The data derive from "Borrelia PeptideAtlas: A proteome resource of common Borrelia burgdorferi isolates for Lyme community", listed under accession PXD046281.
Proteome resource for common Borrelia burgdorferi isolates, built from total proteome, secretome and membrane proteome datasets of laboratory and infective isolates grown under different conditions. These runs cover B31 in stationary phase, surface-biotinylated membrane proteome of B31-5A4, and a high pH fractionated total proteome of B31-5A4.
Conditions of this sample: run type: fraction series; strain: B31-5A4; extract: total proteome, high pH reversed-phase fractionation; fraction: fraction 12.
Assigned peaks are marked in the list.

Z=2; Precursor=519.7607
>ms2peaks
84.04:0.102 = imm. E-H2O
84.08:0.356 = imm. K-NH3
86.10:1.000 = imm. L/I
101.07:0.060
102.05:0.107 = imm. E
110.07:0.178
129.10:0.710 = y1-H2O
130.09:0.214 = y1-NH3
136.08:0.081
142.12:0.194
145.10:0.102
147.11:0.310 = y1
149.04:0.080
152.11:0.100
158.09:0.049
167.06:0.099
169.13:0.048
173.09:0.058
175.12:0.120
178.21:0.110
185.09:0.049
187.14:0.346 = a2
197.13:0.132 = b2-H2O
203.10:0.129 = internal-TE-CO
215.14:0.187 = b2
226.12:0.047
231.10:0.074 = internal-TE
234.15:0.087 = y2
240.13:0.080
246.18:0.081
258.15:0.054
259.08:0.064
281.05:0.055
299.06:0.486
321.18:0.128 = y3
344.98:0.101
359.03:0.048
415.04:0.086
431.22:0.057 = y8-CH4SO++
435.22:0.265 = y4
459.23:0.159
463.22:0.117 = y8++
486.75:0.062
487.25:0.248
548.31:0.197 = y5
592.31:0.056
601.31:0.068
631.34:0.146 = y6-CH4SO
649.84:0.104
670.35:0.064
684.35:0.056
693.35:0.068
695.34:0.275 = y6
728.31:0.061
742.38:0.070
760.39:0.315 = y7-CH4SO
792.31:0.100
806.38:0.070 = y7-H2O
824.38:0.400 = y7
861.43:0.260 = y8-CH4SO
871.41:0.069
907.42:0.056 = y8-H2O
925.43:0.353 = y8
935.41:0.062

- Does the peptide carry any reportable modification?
  Yes, it carries oxidation on M4.

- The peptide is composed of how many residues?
  9 amino acid residues.

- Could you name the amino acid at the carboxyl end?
  Lysine, i.e. K.

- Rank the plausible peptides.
  LTEM[Oxidation]INSSK - confident, 99%

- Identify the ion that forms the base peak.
  The m/z 86.10 peak is imm. L/I, meaning the immonium ion of leucine or isoleucine.

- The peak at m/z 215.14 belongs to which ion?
  You are looking at b2 at m/z 215.14, which corresponds to the first 2 residues (LT), charge 1+.